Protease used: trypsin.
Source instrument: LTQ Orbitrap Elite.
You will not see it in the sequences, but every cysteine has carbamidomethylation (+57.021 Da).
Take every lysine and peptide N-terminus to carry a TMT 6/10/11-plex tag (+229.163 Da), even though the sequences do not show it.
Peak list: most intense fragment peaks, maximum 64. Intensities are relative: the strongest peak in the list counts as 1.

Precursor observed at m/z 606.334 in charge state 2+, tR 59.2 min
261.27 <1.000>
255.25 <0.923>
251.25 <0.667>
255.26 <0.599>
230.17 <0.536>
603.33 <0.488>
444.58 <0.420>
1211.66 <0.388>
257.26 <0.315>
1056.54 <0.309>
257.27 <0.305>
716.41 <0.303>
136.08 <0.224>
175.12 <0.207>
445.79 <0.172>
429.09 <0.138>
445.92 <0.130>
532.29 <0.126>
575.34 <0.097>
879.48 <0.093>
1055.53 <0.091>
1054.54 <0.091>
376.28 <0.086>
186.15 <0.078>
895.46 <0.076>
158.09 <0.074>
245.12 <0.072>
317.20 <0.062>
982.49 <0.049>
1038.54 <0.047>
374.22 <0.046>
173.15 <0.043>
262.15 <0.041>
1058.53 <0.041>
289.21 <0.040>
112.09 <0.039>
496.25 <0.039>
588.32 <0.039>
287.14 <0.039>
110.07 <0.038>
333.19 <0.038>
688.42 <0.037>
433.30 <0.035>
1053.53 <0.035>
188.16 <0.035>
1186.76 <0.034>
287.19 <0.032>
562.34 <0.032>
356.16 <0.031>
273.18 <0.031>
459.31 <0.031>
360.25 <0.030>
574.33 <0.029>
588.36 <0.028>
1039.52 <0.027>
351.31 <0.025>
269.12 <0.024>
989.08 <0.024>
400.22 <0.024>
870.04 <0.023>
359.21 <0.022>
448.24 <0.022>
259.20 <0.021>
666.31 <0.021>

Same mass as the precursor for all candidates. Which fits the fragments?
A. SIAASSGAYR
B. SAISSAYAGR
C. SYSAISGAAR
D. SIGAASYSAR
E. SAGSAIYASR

E

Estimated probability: 99%
Interpreted peaks: 112.09 imm(R-NH3); 136.08 imm(Y); 158.09 y1-NH3; 175.12 y1; 230.17 intact tag; 245.12 y2-NH3; 262.15 y2; 287.14 internal AGSA; 289.21 a1; 317.20 b1; 333.19 y3; 360.25 a2; 448.24 y9 2+; 496.25 y4; 532.29 b4; 575.34 a5; 603.33 b5; 688.42 a6; 716.41 b6; 879.48 b7; 895.46 y9; 1211.66 prec